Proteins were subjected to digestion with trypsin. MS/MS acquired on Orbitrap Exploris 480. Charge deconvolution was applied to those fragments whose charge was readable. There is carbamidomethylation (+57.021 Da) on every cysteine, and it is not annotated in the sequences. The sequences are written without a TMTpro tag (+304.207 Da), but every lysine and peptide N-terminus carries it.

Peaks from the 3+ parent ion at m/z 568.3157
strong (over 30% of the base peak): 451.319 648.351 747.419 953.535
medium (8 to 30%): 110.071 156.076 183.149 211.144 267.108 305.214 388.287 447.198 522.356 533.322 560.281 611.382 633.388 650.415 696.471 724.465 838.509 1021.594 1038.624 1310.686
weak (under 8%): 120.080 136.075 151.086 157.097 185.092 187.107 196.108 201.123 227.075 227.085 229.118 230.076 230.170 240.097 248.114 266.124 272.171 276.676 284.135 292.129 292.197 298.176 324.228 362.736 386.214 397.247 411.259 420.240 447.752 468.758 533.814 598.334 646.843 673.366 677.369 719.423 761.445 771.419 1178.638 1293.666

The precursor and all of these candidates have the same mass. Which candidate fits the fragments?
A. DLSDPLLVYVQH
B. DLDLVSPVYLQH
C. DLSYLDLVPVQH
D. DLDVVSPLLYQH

Answer: D

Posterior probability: 0.99
What each peak is: 648.35 b(3) | 747.42 b(4) | 156.08 y(1) | 110.07 imm H | 560.28 y(4) | 267.11 y(2)-NH3 | 447.20 y(3) | 533.32 b(2) | 305.21 whole tag | 136.08 imm Y | 420.24 b(1) | 673.37 y(5) | 719.42 a(4) | 324.23 PLL internal | 298.18 SPL internal | 266.12 y(2)-H2O | 411.26 SPLL internal | 284.14 y(2)